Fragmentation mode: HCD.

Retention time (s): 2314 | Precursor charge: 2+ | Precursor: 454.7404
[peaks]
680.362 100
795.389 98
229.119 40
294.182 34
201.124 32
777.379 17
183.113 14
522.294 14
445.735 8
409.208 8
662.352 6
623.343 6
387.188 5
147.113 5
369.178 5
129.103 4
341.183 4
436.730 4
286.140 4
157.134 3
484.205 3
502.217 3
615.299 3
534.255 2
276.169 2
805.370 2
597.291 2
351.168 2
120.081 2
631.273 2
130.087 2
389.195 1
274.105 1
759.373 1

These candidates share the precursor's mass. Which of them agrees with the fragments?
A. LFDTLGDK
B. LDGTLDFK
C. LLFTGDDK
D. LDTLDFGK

Answer: B
Matched b and y ion counts: 2 for A, 11 for B, 2 for C and 4 for D.

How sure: secure, 99%
What each peak is: 147.113 is y1, 294.182 is y2, 409.208 is y3, 522.294 is y4, 623.343 is y5, 680.362 is y6, 795.389 is y7, 229.119 is b2, 286.140 is b3, 387.188 is b4, 615.299 is b6, 129.103 is y1-18, 130.087 is y1-17, 276.169 is y2-18, 662.352 is y6-18, 777.379 is y7-18, 389.195 is y7-18^2, 369.178 is b4-18, 597.291 is b6-18, 201.124 is a2, 445.735 is prec-18^2, 274.105 is int. DGT, 120.081 is Imm-F